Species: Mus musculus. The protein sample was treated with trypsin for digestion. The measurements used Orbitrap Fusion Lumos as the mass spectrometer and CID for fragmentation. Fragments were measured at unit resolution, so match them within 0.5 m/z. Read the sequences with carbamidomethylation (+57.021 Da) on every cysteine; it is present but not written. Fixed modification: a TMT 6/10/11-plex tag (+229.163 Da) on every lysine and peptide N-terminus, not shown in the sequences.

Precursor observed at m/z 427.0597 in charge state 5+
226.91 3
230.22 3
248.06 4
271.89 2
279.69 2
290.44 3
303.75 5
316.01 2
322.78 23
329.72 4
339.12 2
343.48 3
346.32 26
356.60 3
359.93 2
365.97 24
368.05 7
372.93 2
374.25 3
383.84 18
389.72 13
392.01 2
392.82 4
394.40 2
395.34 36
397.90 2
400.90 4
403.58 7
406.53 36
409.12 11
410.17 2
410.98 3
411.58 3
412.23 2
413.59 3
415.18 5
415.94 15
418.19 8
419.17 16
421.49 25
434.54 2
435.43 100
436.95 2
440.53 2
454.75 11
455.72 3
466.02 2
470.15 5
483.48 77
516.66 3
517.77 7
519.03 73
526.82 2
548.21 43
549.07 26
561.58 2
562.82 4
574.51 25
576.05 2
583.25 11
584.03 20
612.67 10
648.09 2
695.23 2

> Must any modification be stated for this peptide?
No, nothing to report.

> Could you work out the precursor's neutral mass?
From (m/z − 1.00728) × 5 we get 2130.262 Da.

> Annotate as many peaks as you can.
419.17 (y5(2+)), 454.75 (y6(2+)), 483.48 (y7(2+)), 322.78 (y7(3+)), 519.03 (y8(2+)), 346.32 (y8(3+)), 583.25 (y9(2+)), 435.43 (b5(2+)), 548.21 (b7(2+)), 584.03 (b8(2+)), 612.67 (b9(2+))

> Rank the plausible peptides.
KAPGGPEAGAAHKPR, 0.99

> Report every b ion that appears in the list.
b5, b7, b8 and b9.